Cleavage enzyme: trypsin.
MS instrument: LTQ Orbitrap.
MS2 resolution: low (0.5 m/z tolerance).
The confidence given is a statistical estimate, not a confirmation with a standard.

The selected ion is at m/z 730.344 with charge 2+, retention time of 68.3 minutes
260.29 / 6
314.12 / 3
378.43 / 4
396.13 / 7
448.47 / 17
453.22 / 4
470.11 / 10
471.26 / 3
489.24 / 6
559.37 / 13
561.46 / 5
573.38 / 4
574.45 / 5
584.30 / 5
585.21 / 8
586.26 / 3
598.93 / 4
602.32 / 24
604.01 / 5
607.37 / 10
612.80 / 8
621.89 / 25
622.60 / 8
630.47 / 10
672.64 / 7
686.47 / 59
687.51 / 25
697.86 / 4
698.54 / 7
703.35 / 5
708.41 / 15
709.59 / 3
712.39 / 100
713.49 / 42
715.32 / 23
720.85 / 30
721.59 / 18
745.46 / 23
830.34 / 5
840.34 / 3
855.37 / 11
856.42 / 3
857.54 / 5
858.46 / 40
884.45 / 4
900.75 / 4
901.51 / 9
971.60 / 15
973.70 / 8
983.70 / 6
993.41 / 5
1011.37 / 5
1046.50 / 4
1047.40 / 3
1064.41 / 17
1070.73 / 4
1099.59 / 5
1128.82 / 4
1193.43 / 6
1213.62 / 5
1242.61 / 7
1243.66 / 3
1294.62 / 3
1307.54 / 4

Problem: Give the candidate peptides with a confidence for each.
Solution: DMNQILDAYENK(+6)
Posterior probability: 99%

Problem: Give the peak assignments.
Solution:
858.46 → y7
602.32 → b5
745.46 → y6
715.32 → b6
721.59 → precursor-18(2+)
1064.41 → b9
971.60 → y8
559.37 → y4
630.47 → y5
607.37 → y10(2+)
901.51 → b8
698.54 → b6-17
489.24 → b4
584.30 → b5-18
1099.59 → y9
574.45 → a5
830.34 → b7
1213.62 → y10
1307.54 → b11
1046.50 → b9-18
884.45 → b8-17
1047.40 → b9-18+i

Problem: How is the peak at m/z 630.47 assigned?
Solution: The ion y5 accounts for m/z 630.47: the last 5 residues (AYENK), charge 1+.

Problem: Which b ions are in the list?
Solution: b4, b5, b6, b7, b8, b9 and b11.

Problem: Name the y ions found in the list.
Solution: y4, y5, y6, y7, y8, y9 and y10.